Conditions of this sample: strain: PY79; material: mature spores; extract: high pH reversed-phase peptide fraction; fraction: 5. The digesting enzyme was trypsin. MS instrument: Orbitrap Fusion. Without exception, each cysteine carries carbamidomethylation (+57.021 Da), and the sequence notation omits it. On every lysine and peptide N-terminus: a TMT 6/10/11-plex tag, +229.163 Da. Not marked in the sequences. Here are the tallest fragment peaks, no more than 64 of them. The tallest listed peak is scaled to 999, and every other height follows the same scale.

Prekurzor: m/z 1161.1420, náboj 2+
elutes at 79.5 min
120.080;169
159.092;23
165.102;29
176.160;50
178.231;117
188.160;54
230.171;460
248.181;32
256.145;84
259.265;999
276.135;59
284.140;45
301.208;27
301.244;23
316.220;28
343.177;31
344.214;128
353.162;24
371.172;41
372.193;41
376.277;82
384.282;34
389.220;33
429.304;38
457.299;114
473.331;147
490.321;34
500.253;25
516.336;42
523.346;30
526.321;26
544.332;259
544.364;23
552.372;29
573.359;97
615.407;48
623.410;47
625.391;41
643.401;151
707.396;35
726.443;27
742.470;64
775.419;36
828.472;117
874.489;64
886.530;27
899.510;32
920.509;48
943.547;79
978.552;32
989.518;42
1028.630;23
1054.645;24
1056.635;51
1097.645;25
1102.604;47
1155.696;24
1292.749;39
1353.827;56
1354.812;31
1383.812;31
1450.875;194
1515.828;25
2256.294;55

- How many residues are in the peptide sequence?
  It has 18 residues.

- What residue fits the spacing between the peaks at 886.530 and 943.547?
  Between the peaks lies a gap of 57.017, matching glycine (G), for which the residue mass is 57.021.

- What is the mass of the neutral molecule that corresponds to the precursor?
  2320.269 Da, the result of (m/z minus 1.00728) times 2.

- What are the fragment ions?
  230.171 is cleaved tag, 316.220 is a1, 344.214 is b1, 376.277 is y1, 429.304 is a2, 457.299 is b2, 490.321 is y2, 516.336 is a3, 526.321 is b3-H2O, 544.332 is b3, 573.359 is y3-CH4SO, 615.407 is a4, 625.391 is b4-H2O, 643.401 is b4, 742.470 is b5, 775.419 is y5-CH4SO, 874.489 is y6-CH4SO, 886.530 is b7, 943.547 is b8, 989.518 is y7-CH4SO, 1028.630 is a9, 1056.635 is b9, 1102.604 is y8-CH4SO, 1155.696 is b10, 1383.812 is b12, 1515.828 is y13-CH4SO

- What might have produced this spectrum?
  NLSVVSGGIVIDVSDM(+15.99)NK
Est. probability: 99%

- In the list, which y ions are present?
  y1 and y2.

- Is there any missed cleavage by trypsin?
  The peptide contains none.